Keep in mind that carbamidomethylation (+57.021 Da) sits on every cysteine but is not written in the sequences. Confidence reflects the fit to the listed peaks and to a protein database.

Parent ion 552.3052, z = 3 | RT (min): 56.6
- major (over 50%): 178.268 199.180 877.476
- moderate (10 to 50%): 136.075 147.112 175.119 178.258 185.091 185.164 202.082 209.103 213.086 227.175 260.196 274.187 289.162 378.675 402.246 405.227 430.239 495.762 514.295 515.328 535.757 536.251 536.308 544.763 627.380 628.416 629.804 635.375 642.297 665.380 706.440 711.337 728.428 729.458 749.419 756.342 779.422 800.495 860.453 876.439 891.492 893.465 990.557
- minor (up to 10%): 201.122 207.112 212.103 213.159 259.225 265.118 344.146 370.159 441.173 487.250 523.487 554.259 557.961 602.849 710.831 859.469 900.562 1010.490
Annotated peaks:
- y1+ +R, 175.119
- y2+ +N, 289.162
- y3+ +L, 402.246
- y4+ +L, 515.328
- y5+ +L, 628.416
- y6+ +T, 729.458
- y7+ +A, 800.495
- b2+ +AH, 209.103
- b6+, 642.297
- b7+ +N, 756.342
- b7++, 378.675
- b7-NH3++, 370.159
- imm Y, 136.075
Best hit: AHYGNVNVATLLLNR (secure)
Modified residues: none | Chemical formula: C73H119N23O21 | Calculated mass: 1653.8951 Da | Bond coverage: 10 of 14 | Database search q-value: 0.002 | From protein: Ankyrin 2 (ANK2, A0A2I3MZ30) | Precursor neutral mass: 1653.894 Da

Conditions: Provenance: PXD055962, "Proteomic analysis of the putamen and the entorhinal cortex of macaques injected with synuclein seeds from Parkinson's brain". Experimental condition: organism: Papio (baboon). Cleaved with trypsin. The instrument was Orbitrap Fusion Lumos, and the fragmentation method was HCD.